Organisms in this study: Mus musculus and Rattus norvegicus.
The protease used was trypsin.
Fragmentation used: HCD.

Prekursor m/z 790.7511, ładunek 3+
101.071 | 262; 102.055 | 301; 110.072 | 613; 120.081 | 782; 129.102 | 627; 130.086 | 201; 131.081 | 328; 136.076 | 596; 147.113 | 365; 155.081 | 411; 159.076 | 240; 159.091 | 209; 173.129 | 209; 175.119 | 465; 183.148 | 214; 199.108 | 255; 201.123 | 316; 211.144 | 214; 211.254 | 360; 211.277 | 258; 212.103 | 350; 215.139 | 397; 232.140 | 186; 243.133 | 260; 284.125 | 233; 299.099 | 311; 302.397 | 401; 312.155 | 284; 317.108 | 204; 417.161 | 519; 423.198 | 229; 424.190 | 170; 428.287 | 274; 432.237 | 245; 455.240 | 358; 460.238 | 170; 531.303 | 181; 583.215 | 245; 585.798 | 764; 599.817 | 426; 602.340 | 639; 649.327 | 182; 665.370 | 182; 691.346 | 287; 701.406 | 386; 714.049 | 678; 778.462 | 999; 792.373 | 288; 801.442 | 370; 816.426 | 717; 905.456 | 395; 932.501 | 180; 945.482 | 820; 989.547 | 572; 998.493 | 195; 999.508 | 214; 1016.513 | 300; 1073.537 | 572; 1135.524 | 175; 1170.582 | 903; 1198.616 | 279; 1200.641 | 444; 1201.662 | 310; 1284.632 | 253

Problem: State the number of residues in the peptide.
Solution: Peptide length = 24 residues.

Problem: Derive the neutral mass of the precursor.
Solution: The expression (m/z − 1.00728) × 3 evaluates to 2369.231 Da.

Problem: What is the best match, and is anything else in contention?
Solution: GFIHPLLPGGPGGPGAEDVAVWAR
Reliability: 0.99

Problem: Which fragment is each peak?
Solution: b7 = 778.462, y11 = 1170.582, y8 = 945.482, Imm-F = 120.081, y11(2+) = 585.798, y7 = 816.426, y5 = 602.340, Imm-H = 110.072, y10 = 1073.537, b10 = 989.547, y1 = 175.119, b13 = 1200.641, int. PG = 155.081, y6 = 701.406, b4 = 455.240, int. PGG = 212.103, b13+i = 1201.662, Imm-E = 102.055, y9 = 1016.513, y14(2+) = 691.346, y13 = 1284.632, y3 = 432.237, int. PGGPGG = 423.198, int. PL-CO = 183.148, int. PL = 211.144, y9-H2O+i = 999.508, Imm-W = 159.091, y9-H2O = 998.493, b6 = 665.370, y4 = 531.303

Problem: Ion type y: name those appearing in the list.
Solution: y1, y3, y4, y5, y6, y7, y8, y9, y10, y11, y13 and y14.